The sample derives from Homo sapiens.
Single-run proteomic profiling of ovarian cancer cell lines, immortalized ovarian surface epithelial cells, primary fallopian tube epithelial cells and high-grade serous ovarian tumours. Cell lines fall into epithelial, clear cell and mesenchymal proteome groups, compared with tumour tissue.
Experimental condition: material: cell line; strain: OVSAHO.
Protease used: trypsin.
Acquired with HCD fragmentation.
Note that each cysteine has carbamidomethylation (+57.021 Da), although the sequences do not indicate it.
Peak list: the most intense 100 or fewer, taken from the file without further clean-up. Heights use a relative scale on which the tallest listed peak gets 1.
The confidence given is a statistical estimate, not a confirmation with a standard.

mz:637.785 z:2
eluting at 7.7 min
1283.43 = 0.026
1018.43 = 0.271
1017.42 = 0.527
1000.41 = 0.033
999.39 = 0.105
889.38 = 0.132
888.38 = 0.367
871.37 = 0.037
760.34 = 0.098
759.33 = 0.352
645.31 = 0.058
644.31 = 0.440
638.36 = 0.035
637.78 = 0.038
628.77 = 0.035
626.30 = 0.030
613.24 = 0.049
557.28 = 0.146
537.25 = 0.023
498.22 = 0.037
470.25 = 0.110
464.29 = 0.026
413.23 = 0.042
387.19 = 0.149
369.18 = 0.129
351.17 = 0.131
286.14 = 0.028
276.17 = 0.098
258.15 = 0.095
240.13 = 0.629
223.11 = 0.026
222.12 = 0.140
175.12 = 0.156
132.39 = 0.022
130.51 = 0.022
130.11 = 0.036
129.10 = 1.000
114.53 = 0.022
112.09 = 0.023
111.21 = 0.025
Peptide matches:
1. EKEEDSSGHTR (99%)
PTMs: none; Matched intensity: 71%; Bond coverage: 9 of 10; Organism: Homo sapiens; Neutral mass: 1273.555 Da; Order taken from the database: E1-K2
Annotation: 175.12 y1, 276.17 y2, 413.23 y3, 470.25 y4, 557.28 y5, 644.31 y6, 759.33 y7, 888.38 y8, 1017.42 y9, 258.15 b2, 387.19 b3, 999.39 b9, 626.30 y6-H2O, 1000.41 y9-NH3, 240.13 b2-H2O, 369.18 b3-H2O, 498.22 b4-H2O, 628.77 p-H2O++, 637.78 p++, 112.09 Imm-R-NH3, 645.31 y6 iso1, 760.34 y7 iso1, 889.38 y8 iso1, 1018.43 y9 iso1